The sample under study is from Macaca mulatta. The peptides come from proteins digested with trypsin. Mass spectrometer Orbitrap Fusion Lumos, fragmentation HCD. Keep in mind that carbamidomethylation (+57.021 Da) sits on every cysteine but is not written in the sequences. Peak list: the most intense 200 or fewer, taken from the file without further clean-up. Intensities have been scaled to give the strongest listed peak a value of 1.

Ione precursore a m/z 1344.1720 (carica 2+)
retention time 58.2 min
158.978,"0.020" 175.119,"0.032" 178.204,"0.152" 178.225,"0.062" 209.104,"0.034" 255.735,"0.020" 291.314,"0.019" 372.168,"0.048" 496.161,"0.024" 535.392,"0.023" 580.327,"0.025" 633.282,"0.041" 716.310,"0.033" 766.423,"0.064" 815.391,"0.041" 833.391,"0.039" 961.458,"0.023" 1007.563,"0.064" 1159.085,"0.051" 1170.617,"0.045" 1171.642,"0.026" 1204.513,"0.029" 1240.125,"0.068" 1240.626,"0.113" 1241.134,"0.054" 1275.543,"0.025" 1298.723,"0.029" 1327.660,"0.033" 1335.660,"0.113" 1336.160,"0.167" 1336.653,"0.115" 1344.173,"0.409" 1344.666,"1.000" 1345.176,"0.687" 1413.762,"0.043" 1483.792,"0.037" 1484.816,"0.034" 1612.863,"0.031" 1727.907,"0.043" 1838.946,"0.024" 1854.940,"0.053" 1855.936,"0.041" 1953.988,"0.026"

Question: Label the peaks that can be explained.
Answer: 175.12 -> y1+, 580.33 -> y4+, 766.42 -> y6+, 1007.56 -> y8+, 1170.62 -> y9+, 1298.72 -> y10+, 1483.79 -> y12+, 1612.86 -> y13+, 1854.94 -> y15+, 1953.99 -> y16+, 1240.13 -> y21++, 209.10 -> b2+, 372.17 -> b3+, 633.28 -> b6+, 833.39 -> b8+, 961.46 -> b9+, 716.31 -> b7-H2O+, 815.39 -> b8-H2O+, 1335.66 -> parent-NH3++, 1344.17 -> parent++, 1240.63 -> y21++ 13C, 1241.13 -> y21++ 13C2, 1336.16 -> parent-NH3++ 13C, 1336.65 -> parent-NH3++ 13C2, 1344.67 -> parent++ 13C, 1345.18 -> parent++ 13C2, 1855.94 -> y15+ 13C

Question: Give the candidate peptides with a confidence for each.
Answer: AHYGGFTVQNEANKYQISVNKYR, probability 99%

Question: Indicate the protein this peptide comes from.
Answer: Fibrinogen beta chain (FGB, F6UZ87), residues 354 to 376; it is shared, with other genes numbering 1.

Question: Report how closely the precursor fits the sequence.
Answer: The m/z should be 1344.1699 in theory, so the error is +1.6 ppm.